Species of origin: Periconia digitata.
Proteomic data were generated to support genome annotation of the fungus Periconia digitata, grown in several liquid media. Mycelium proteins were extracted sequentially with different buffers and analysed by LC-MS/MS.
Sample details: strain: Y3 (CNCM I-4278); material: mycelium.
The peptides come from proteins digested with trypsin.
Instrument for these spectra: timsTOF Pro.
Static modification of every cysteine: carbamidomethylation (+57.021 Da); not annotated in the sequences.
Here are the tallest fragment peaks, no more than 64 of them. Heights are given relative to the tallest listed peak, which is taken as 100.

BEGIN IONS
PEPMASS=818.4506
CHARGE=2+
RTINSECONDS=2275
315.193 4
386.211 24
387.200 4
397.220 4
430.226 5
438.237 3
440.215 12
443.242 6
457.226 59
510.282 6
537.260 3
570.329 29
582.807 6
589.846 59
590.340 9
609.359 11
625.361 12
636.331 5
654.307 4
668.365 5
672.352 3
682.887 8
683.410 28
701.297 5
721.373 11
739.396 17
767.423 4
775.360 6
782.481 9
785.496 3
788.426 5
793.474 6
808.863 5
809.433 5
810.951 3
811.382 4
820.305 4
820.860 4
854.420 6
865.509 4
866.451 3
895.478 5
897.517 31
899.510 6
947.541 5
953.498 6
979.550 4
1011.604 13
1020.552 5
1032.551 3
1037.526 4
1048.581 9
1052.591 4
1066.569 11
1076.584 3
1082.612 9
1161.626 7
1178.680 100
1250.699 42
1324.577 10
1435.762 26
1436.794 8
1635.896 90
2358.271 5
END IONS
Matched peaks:
| m/z | ion |
|---|---|
| 1178.680 | y12+ |
| 1635.896 | precursor+ |
| 589.846 | y12++ |
| 1250.699 | b13+ |
| 897.517 | y9+ |
| 570.329 | y6+ |
| 683.410 | y7+ |
| 1435.762 | y15+ |
| 386.211 | y4+ |
| 739.396 | b8+ |
| 440.215 | b5-H2O+ |
| 625.361 | y13++ |
| 1066.569 | b11+ |
| 721.373 | b8-H2O+ |
| 609.359 | int. PALDVL |
| 1048.581 | b11-H2O+ |
| 782.481 | y8+ |
| 682.887 | y14++ |
| 1161.626 | b12-H2O+ |
| 854.420 | b9+ |
| 953.498 | b10+ |
| 809.433 | precursor-H2O++ |
| 537.260 | b6-H2O+ |
Matches:
* SLADAPALDVLIAPGGR [0.99]
Intensity explained: 68% | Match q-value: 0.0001 | Protein match: DJ-1/PfpI domain-containing protein (PDIGIT_LOCUS10008, A0A9W4ULL3) | Residues: 150-166 | Protein's organism: Periconia digitata